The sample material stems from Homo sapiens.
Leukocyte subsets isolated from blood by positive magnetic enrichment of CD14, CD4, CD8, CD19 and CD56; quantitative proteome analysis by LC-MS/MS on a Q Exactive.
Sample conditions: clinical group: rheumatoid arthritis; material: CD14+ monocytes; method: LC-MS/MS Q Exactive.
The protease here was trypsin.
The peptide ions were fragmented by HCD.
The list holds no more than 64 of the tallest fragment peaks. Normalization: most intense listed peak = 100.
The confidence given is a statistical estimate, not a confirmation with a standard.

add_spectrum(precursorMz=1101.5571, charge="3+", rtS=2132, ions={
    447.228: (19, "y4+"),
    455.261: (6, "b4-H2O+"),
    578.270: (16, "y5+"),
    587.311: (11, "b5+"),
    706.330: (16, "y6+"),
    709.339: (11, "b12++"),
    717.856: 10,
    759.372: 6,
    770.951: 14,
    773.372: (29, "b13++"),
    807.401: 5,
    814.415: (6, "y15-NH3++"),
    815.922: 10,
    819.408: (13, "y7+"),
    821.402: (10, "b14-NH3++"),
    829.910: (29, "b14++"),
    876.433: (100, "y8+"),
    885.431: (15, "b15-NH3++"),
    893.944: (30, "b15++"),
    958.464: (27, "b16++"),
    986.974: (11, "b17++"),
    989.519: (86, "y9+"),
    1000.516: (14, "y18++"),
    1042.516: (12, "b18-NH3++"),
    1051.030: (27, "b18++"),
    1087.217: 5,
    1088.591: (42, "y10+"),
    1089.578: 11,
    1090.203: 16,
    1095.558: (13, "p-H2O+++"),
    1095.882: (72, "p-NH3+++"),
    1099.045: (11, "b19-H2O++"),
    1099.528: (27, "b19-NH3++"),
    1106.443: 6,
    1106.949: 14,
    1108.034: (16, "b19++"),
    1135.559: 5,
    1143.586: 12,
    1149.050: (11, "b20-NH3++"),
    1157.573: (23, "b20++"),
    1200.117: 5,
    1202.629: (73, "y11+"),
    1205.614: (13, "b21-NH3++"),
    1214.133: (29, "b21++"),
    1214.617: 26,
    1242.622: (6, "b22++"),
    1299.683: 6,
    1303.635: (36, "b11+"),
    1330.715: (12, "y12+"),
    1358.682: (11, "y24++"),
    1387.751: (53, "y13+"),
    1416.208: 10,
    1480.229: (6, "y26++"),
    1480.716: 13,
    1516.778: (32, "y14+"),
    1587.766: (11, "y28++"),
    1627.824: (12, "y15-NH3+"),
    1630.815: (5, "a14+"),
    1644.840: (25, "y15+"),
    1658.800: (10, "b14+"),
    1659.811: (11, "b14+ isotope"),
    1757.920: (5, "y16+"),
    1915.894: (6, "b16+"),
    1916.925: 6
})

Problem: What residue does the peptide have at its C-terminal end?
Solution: R = arginine.

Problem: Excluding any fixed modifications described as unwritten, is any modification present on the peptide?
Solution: Nope.

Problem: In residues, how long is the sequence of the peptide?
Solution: 29 amino acid residues.

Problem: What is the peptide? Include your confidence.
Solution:
  KSKENPRNFSDNQLQEGKNVIGLQMGTNR (0.99)

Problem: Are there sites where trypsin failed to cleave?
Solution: 4: after K1, K3, R7 and K18.